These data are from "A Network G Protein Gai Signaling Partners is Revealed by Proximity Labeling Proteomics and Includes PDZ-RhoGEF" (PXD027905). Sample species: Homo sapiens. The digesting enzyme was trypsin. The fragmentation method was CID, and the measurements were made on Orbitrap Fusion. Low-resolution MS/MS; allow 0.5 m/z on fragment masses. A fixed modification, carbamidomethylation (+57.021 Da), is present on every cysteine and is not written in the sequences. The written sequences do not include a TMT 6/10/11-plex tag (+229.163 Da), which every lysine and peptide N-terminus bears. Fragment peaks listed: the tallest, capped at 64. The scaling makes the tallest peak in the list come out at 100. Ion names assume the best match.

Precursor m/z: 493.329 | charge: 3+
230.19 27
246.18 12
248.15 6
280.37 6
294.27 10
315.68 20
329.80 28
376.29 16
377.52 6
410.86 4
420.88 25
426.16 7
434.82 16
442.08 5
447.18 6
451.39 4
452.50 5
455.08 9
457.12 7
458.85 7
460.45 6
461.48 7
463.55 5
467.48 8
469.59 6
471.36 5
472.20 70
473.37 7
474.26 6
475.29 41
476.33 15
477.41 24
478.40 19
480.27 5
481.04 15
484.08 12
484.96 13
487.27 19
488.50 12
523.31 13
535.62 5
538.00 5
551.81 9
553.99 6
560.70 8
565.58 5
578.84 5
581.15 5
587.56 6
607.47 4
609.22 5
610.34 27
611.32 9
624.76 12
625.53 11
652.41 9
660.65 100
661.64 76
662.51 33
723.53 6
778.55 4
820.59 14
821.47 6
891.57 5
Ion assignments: b2++ at 329.80, y3+ at 610.34, y1+ at 376.29, b4++ at 434.82, y5+ at 820.59, y2+ at 523.31, b1++ at 294.27, b6++ at 551.81, y3+ M+1 at 611.32, y4+ at 723.53, b1+ at 587.56, y5+ M+1 at 821.47, y6+ at 891.57, y5++ at 410.86
First choice: KAPISFK, 99%
Modifications: only the fixed ones; Monoisotopic mass: 1476.9637 Da; Share of listed intensity explained: 19%; Bond coverage: 6 of 6; Source protein: Zinc finger protein Rlf (RLF, Q13129); Location: 1525-1531